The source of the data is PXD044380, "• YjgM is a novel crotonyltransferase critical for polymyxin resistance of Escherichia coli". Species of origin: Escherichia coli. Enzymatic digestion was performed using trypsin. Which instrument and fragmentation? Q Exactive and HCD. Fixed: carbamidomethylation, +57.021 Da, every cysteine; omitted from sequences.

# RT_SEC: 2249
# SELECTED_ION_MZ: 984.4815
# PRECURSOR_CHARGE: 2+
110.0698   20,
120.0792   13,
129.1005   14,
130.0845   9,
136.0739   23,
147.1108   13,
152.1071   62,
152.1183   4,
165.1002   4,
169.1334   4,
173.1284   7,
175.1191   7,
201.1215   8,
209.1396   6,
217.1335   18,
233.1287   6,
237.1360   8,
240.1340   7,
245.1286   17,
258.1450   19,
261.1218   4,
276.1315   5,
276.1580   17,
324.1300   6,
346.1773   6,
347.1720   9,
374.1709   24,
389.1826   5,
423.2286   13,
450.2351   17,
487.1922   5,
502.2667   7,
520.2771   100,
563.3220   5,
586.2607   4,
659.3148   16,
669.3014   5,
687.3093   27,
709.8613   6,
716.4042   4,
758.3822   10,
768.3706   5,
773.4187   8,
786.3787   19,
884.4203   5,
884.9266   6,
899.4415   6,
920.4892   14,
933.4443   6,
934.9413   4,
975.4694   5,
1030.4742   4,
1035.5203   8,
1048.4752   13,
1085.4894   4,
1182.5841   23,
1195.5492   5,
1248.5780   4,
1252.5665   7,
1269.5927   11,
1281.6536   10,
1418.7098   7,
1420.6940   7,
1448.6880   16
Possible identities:
1. VTYGEHVFDFGK[Crotonyl]PFEK 0.99
Chemical formula: C95H130N20O26
Calculated monoisotopic mass: 1966.9465 Da
From protein: Lysine--tRNA ligase, heat inducible (lysU, P0A8N6)
Residues: 311-326
Species: Escherichia coli
Measured neutral mass: 1966.948 Da
Residues the ladder does not order: Y3-E5
Ions assigned:
m/z 110.0698: imm H
m/z 120.0792: imm F
m/z 130.0845: y(1)-17
m/z 136.0739: imm Y
m/z 147.1108: y(1)
m/z 173.1284: a(2)
m/z 201.1215: b(2)
m/z 209.1396: int(HV-28)
m/z 217.1335: int(PF-28)
m/z 237.1360: int(HV)
m/z 245.1286: int(PF)
m/z 258.1450: y(2)-18
m/z 276.1580: y(2)
m/z 324.1300: int(GEH)
m/z 346.1773: b(3)-18
m/z 374.1709: int(PFE)
m/z 423.2286: y(3)
m/z 487.1922: int(YGEH)
m/z 502.2667: y(4)-18
m/z 520.2771: y(4)
m/z 659.3148: a(6)
m/z 669.3014: b(6)-18
m/z 687.3093: b(6)
m/z 709.8613: y(11)^2
m/z 716.4042: y(5)
m/z 758.3822: a(7)
m/z 768.3706: b(7)-18
m/z 773.4187: y(6)
m/z 786.3787: b(7)
m/z 884.4203: y(14)^2
m/z 884.9266: y(14)^2 iso1
m/z 920.4892: y(7)
m/z 933.4443: b(8)
m/z 934.9413: y(15)^2
m/z 975.4694: p-18^2
m/z 1030.4742: b(9)-18
m/z 1035.5203: y(8)
m/z 1048.4752: b(9)
m/z 1182.5841: y(9)
m/z 1195.5492: b(10)
m/z 1252.5665: b(11)
m/z 1281.6536: y(10)
m/z 1418.7098: y(11)
m/z 1420.6940: a(12)
m/z 1448.6880: b(12)